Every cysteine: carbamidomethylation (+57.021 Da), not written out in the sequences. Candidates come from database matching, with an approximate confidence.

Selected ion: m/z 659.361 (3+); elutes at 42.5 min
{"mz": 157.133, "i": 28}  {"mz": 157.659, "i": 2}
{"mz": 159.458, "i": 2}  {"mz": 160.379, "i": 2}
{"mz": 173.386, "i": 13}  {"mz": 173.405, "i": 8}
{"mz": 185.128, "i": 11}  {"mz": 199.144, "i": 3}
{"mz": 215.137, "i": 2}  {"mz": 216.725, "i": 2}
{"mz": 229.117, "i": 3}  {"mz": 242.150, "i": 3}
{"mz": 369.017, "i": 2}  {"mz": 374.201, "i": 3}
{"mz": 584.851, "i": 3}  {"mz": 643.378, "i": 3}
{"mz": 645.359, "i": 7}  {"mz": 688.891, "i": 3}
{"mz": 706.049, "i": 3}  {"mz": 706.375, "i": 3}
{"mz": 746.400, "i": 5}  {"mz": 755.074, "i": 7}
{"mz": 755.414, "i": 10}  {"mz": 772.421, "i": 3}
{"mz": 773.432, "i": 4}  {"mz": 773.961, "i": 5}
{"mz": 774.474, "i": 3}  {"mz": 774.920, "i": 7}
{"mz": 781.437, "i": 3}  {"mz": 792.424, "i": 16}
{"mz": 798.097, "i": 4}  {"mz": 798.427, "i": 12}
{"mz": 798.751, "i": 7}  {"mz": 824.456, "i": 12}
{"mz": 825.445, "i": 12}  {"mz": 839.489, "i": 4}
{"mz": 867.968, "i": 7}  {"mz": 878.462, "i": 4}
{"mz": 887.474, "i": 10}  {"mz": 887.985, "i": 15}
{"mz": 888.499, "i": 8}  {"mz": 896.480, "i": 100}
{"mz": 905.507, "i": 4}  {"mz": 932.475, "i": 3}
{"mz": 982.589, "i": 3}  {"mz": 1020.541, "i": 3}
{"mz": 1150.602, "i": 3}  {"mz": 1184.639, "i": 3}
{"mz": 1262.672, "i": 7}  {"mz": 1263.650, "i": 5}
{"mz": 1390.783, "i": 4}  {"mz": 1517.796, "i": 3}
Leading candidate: AIGSSGIKLEDLFEQIQK
Certainty: 99%
Mods: none
Calculated mass: 1975.0626 Da
Share of listed intensity explained: 57%
Bonds covered: 9 of 17
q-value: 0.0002
Protein: Translation initiation factor IF-2 (infB, A0A0D8FYI4)
Position in protein: 697-714
Protein's organism: Ferrimicrobium acidiphilum
Stretches of unproven order: A1-I2, S5-I7, L9-E10, E14-K18
Peaks accounted for: 896.480 y(16)(2+); 157.133 a(2); 792.424 y(6); 824.456 y(14)(2+); 185.128 b(2); 887.474 y(16)-H2O(2+); 888.499 y(7)-NH3; 645.359 y(5); 867.968 y(15)(2+); 1262.672 y(10); 905.507 y(7); 1390.783 y(11); 242.150 b(3); 1020.541 y(8); 1184.639 b(12); 772.421 y(13)-NH3(2+); 229.117 internal DL

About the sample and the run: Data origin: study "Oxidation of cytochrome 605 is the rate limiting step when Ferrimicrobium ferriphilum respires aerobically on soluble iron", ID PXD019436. Organism: Ferrimicrobium acidiphilum DSM 19497. The sample: run type: fraction series; strain: DSM 19497; material: cells; fraction: basic reverse phase fraction 03. Protease for the digest: trypsin. The instrument in this experiment was Orbitrap Fusion; ions were fragmented by HCD.